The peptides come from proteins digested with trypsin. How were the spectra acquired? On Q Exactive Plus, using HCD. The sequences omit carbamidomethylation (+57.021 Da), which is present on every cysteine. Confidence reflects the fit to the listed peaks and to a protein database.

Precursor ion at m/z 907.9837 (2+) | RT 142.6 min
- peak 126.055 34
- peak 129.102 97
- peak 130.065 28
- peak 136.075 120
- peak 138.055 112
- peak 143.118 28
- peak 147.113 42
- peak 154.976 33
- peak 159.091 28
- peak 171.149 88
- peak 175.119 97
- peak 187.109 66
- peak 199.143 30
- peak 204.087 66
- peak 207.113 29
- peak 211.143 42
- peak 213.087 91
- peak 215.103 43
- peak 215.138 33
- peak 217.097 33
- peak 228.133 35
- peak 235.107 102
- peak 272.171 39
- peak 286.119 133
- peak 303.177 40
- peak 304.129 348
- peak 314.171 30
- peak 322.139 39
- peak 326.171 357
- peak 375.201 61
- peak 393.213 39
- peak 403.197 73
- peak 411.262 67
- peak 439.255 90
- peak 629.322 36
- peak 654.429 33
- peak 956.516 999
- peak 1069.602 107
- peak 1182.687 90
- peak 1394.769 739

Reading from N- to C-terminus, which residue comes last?
R (arginine).

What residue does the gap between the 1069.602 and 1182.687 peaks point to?
Observed difference: 113.085. Matching residue: leucine or isoleucine (L/I). Residue mass: 113.084.

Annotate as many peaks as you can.
- 175.119: y1
- 303.177: y2
- 1069.602: y10
- 1182.687: y11
- 1394.769: y13
- 235.107: b2
- 322.139: b3
- 956.516: b9
- 217.097: b2-H2O
- 304.129: b3-H2O
- 403.197: b4-H2O
- 207.113: a2
- 187.109: internal SV
- 211.143: internal IP
- 213.087: internal PD
- 215.138: internal LT
- 326.171: internal PDL
- 439.255: internal PDLI

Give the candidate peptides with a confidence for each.
FSSVPDLIPALTAAEQR, 99%